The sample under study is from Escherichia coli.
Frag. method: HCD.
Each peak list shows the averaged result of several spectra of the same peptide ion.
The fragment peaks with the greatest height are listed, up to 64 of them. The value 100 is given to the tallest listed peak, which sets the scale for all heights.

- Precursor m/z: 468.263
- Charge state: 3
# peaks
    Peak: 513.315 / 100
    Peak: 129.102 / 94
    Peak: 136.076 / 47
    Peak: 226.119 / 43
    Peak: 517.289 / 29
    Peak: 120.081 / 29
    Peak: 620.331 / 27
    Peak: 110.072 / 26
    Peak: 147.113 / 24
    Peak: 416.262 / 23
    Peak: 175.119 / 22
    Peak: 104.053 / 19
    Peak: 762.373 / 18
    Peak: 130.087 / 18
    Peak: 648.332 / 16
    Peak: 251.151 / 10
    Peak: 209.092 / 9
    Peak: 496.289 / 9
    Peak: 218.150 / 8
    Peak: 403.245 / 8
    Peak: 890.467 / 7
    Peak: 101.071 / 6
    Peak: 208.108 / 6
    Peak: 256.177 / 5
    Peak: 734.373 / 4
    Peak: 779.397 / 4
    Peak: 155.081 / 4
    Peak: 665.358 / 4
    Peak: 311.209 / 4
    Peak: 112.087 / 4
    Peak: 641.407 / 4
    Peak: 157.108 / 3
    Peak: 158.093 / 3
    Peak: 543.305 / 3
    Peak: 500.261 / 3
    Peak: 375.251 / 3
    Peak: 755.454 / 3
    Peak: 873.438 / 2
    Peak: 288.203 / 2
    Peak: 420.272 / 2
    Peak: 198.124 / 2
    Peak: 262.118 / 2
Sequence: RVFNMNKPGALR 99%
PTMs: none
Chemical formula: C61H103N21O15S
Theoretical neutral mass: 1401.7663 Da
Protein: Uridylate kinase (pyrH, P0A7E9)
Location: 216-227
Protein's organism: Escherichia coli
Residues whose order the peaks leave open: R1-V2, G9-A10
Peak annotations: y1 (175.119) | y2 (288.203) | y4 (416.262) | y5 (513.315) | y6 (641.407) | y7 (755.454) | b2 (256.177) | b3 (403.245) | b4 (517.289) | b5 (648.332) | b6 (762.373) | b7 (890.467) | y1-18 (157.108) | y1-17 (158.093) | y5-17 (496.289) | b2-17^2+ (120.081) | b4-17 (500.261) | b7-17 (873.438) | a3 (375.251) | a5 (620.331) | a6 (734.373) | internal PG (155.081) | internal PGA (226.119) | internal FN (262.118) | immonium M (104.053) | immonium R-17 (112.087)